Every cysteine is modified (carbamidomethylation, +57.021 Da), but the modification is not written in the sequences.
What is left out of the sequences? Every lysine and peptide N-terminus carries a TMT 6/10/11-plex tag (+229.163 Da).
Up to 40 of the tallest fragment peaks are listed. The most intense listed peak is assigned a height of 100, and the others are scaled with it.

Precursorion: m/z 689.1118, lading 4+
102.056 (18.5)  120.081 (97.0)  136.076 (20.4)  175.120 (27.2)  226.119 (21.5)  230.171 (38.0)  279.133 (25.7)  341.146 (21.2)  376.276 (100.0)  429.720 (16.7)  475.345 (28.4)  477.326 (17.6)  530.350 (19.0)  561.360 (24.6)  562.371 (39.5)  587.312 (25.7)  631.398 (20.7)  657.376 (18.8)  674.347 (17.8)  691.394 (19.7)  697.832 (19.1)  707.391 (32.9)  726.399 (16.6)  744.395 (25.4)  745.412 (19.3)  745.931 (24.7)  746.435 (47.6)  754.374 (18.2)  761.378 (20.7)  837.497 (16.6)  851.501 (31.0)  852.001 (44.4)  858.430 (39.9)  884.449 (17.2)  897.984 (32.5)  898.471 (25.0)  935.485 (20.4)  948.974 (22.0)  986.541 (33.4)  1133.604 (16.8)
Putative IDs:
1. IGQESLEFILVQADTPSSPSIDR with a sodium ion in place of a proton (+21.982 Da); the site is not settled: 90%
From protein: Neural cell adhesion molecule 1 (Ncam1, P13596)
Measured neutral mass: 2752.418 Da
Marked peaks: y1 at 175.120 | y5 at 587.312 | y6 at 674.347 | y7 at 761.378 | y8 at 858.430 | y8^2 at 429.720 | y13^2 at 697.832 | y14^2 at 754.374 | y16^2 at 884.449 | y17^2 at 948.974 | b4 at 657.376 | b7 at 986.541 | b8 at 1133.604 | b5-H2O at 726.399 | imm. E at 102.056 | imm. F at 120.081 | cleaved tag at 230.171

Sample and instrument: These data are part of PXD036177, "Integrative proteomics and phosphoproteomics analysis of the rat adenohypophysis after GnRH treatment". Species of origin: Rattus norvegicus. The sample: material: adenohypophysis; multiplexed conditions: negative control and GnRH (gonadorelin) treated. Cleavage enzyme: trypsin. Instrument: Q Exactive HF (fragmentation by HCD).